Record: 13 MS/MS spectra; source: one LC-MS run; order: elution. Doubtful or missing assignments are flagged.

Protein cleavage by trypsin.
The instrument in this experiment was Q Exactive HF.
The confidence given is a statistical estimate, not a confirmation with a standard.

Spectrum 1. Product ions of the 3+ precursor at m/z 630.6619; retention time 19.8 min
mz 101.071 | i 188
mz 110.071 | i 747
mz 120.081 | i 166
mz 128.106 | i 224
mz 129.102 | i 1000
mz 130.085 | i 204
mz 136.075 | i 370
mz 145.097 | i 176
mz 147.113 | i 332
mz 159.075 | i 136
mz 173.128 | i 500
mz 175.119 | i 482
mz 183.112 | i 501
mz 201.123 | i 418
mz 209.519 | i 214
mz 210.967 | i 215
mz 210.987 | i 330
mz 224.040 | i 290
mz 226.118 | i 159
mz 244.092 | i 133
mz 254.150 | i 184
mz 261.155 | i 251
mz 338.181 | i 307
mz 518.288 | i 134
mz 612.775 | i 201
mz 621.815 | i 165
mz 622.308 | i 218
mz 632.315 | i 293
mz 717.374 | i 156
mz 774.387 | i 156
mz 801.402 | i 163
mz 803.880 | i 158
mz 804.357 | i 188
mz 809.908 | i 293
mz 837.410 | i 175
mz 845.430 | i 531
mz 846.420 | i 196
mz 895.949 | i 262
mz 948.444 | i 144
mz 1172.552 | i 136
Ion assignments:
y1 147.113
y2 261.155
y4 518.288
y12(2+) 717.374
y13(2+) 774.387
y14(2+) 809.908
y15(2+) 845.430
y16(2+) 895.949
b2 201.123
y1-H2O 129.102
y1-NH3 130.085
y14-NH3(2+) 801.402
b2-H2O 183.112
b3-H2O 254.150
a2 173.128
internal EN 244.092
Imm-Y 136.075
Best hit: VTAANAEARPIYDKENK, probability 0.99
Elemental formula: C81H132N24O28; Mass error: -0.2 ppm; Explained intensity: 50%

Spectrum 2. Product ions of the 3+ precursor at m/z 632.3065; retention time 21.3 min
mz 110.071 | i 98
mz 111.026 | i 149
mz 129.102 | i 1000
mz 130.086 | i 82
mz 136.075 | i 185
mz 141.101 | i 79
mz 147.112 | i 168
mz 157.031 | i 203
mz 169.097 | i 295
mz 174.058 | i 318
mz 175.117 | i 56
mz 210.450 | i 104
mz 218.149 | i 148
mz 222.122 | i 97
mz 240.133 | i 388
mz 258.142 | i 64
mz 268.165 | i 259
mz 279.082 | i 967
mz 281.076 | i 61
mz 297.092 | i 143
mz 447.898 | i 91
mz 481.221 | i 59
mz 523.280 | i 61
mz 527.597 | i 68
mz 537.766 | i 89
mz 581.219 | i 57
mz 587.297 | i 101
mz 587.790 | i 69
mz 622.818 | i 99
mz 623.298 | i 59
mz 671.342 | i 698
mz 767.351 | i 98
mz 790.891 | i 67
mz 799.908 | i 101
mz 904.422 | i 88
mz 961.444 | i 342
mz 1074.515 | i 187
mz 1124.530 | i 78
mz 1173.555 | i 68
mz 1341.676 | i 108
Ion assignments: -
Best hit: unidentified

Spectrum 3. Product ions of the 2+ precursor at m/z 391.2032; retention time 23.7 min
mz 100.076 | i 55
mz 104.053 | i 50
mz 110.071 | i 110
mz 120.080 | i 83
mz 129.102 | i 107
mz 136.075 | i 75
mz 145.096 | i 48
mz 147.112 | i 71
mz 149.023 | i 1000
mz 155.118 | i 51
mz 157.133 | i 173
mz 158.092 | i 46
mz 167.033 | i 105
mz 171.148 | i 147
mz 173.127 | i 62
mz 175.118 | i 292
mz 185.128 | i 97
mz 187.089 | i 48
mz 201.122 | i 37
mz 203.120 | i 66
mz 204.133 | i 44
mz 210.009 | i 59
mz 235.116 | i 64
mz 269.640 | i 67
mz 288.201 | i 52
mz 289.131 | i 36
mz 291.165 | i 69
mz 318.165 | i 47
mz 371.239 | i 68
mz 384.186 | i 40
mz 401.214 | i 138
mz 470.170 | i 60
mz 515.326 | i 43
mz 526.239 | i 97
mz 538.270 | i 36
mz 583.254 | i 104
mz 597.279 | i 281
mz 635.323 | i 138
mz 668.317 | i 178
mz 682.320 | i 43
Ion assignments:
y1 175.118
y4 526.239
y5 597.279
y6 668.317
b2 185.128
y1-NH3 158.092
y2-NH3 289.131
a2 157.133
Imm-M 104.053
Imm-Y 136.075
Best hit: LAAGYMR, probability 0.80

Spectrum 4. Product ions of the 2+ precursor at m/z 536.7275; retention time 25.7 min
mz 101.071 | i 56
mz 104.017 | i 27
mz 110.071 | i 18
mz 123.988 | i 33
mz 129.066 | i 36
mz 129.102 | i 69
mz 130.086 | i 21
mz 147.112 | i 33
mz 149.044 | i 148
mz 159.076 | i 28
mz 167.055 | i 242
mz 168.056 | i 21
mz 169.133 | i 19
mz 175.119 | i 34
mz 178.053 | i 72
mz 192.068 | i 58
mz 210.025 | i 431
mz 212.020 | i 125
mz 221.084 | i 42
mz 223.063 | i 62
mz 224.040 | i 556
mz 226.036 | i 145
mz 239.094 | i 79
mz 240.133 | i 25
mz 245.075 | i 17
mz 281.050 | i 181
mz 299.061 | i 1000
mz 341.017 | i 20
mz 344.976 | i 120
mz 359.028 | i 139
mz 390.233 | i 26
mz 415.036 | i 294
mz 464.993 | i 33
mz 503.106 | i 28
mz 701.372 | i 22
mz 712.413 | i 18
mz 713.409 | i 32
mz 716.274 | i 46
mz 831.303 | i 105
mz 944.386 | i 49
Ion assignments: -
Best hit: not identified

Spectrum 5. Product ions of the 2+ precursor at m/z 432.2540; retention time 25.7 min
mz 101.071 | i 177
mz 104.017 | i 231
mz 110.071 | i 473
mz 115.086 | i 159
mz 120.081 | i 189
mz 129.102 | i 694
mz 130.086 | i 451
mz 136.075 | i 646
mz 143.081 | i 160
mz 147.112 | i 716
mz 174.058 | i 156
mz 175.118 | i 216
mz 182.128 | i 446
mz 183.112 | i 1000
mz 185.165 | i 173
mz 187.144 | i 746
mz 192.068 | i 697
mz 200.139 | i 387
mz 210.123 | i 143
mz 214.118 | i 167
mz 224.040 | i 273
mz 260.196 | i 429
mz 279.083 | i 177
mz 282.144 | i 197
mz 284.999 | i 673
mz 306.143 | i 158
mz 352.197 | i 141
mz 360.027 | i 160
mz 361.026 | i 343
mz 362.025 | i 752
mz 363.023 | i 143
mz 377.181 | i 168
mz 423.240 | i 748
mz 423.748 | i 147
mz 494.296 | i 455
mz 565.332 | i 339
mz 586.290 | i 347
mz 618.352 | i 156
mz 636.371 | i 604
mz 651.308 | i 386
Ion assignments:
y1 147.112
y2 260.196
y4 494.296
y5 565.332
y6 636.371
y1-H2O 129.102
y1-NH3 130.086
b2-H2O 210.123
b3-NH3 282.144
b4-H2O 352.197
a1 101.071
a2 200.139
internal AAA 214.118
internal AAY 306.143
internal AAAY 377.181
Imm-Y 136.075
Best hit: QVAAAYLK, probability 0.95
Elemental formula: C40H66N10O11; Mass error: +2.5 ppm; Explained intensity: 40%

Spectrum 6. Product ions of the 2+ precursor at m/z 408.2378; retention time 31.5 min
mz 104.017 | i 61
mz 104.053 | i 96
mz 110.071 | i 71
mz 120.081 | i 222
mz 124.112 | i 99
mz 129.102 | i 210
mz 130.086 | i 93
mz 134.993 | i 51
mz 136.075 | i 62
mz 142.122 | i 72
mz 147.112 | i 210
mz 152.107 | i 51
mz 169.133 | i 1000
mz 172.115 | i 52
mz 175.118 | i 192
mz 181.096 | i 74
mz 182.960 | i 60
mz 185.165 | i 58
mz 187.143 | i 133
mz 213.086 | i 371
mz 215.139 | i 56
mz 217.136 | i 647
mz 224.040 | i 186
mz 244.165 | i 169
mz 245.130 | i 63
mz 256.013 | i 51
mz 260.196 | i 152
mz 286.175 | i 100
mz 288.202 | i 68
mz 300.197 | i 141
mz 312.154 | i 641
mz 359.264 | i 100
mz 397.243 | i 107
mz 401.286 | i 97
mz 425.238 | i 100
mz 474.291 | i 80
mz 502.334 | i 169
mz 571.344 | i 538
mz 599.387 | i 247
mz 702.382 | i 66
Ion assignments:
y1 147.112
y2 260.196
y3 359.264
y4 474.291
y5 571.344
y5(2+) 286.175
y6 702.382
b2 245.130
y1-H2O 129.102
y1-NH3 130.086
a2 217.136
internal PDV 312.154
internal PDVI 425.238
Imm-M 104.053
Best hit: IMPDVIK, probability 0.98
Elemental formula: C37H66N8O10S; Mass error: -1.5 ppm; Explained intensity: 44%

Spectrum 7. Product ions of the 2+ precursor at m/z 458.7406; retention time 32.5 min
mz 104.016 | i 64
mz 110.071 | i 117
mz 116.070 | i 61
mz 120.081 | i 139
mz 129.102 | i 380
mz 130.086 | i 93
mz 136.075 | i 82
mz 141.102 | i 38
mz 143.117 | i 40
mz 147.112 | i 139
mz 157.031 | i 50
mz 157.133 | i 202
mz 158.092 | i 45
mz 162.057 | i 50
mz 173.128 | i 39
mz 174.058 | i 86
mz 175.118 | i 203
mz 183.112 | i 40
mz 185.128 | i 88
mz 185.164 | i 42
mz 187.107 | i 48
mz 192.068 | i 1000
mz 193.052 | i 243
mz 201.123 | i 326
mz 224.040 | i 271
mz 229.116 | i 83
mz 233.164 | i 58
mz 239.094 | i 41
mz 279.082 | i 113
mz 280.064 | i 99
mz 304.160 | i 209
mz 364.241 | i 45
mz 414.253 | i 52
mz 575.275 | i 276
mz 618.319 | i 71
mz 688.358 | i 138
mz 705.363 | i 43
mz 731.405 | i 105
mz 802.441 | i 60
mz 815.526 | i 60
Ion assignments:
y1 175.118
y2 304.160
y5 575.275
y6 688.358
b2 229.116
y1-NH3 158.092
a2 201.123
Best hit: DLIGVDER, probability 0.70

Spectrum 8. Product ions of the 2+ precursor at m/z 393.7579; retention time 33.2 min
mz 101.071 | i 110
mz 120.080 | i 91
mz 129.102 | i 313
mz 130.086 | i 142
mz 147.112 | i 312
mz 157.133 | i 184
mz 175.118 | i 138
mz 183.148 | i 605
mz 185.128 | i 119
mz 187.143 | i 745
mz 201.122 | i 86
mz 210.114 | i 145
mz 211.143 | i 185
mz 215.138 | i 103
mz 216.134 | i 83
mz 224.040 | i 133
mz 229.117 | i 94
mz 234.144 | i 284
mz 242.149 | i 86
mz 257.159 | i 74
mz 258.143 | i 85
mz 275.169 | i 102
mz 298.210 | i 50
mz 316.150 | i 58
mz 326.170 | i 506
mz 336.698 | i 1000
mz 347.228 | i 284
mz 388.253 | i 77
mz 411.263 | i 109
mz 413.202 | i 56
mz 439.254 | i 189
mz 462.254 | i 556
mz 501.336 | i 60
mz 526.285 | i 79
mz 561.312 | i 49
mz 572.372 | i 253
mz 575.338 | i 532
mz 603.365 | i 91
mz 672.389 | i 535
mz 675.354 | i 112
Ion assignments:
y1 147.112
y2 275.169
y3 388.253
y4 501.336
y5 572.372
b2 215.138
y1-H2O 129.102
y1-NH3 130.086
y2-H2O 257.159
y2-NH3 258.143
a2 187.143
internal LAL 298.210
Imm-Q 101.071
Best hit: TLALLQK, probability 0.90
Elemental formula: C36H67N9O10; Mass error: +0.2 ppm; Explained intensity: 28%

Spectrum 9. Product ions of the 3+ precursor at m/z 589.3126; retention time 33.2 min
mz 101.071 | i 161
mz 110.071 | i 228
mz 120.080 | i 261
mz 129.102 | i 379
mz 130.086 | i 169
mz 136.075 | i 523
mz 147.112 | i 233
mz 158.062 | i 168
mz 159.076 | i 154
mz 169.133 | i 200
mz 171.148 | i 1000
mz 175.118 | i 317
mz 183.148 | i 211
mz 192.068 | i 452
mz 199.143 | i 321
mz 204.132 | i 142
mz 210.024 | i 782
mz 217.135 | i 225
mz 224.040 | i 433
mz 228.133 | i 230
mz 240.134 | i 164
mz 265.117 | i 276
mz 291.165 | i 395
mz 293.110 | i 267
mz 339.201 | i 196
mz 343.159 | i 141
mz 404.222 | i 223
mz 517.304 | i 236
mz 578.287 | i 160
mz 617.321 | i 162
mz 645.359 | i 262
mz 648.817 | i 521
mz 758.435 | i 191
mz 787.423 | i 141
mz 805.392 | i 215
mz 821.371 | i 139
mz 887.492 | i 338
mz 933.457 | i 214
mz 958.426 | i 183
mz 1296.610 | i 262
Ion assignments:
y1 175.118
y6 645.359
y8 933.457
y11(2+) 648.817
b3-H2O 339.201
Imm-Q 101.071
Imm-Y 136.075
Best hit: DIKLYSLNC[+71.0371]TQLAGR, probability 0.30

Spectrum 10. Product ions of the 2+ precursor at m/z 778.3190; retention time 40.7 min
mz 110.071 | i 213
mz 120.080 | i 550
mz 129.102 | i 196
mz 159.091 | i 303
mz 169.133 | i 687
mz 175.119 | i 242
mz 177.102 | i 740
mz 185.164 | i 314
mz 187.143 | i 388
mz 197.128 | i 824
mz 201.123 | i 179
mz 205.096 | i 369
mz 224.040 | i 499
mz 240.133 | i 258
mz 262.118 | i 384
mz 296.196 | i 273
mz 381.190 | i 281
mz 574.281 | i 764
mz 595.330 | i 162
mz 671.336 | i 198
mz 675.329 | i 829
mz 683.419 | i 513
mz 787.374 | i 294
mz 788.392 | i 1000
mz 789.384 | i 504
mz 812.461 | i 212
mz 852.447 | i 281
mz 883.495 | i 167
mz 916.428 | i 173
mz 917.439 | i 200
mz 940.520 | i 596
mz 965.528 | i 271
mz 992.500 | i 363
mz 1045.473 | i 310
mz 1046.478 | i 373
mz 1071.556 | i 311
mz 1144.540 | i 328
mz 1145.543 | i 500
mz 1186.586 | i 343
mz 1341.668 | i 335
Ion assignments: -
Best hit: no reliable match
A peptide near this m/z would explain some peaks: VTGLDMGAEPLQVAR [z=2] - y1 175.119, b2 201.123, y6 683.419, y7 812.461, y8 883.495, y9 940.520, y10 1071.556, y11 1186.586

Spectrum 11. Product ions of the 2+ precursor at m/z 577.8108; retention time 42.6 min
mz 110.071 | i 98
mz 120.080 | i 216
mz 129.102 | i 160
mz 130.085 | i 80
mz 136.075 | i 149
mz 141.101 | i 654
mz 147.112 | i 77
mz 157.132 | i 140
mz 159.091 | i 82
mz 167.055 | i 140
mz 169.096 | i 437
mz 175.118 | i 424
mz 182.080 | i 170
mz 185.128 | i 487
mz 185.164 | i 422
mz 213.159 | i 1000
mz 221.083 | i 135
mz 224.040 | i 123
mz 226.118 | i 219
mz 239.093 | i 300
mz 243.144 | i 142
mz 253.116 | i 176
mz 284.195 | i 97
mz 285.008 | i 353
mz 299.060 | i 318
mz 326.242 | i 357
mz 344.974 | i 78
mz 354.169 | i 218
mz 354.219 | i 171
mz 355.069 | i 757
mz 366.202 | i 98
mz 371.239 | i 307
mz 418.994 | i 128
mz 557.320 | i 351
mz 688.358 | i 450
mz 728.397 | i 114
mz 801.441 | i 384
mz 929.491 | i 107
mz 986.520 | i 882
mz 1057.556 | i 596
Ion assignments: -
Best hit: unassigned

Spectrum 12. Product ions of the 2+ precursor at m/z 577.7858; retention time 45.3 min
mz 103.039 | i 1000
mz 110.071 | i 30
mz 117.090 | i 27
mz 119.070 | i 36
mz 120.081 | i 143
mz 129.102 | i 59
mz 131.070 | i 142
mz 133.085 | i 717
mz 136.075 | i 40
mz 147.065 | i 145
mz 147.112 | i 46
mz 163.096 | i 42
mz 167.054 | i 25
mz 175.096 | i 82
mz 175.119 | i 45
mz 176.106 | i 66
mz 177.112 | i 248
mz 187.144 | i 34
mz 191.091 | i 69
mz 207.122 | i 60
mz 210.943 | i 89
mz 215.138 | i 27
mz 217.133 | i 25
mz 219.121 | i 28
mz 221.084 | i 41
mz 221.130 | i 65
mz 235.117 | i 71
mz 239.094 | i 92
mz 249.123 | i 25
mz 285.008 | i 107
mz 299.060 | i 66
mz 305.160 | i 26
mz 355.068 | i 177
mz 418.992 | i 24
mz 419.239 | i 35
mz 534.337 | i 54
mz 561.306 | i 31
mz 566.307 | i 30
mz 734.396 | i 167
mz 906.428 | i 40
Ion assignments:
y1 175.119
y3 419.239
y4 566.307
y6 734.396
b2 249.123
y2-NH3 305.160
a2 221.130
Imm-F 120.081
Best hit: FTGDPAFPFR, probability 0.85
Elemental formula: C56H75N13O14; Mass error: +1.2 ppm; Explained intensity: 13%

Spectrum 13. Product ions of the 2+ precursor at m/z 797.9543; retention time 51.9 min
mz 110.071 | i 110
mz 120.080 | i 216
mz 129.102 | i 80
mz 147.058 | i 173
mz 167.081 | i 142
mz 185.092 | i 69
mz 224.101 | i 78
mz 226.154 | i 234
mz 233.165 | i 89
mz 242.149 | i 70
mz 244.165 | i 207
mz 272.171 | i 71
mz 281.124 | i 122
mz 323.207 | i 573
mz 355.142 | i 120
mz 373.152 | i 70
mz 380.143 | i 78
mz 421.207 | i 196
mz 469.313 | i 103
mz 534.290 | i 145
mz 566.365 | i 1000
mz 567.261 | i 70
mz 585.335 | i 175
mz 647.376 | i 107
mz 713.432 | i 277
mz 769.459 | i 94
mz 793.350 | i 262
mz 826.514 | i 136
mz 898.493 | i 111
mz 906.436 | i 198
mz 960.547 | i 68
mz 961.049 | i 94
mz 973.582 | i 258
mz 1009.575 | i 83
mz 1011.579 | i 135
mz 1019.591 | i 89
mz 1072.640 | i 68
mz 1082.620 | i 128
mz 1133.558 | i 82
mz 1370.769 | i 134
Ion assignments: -
Best hit: unidentified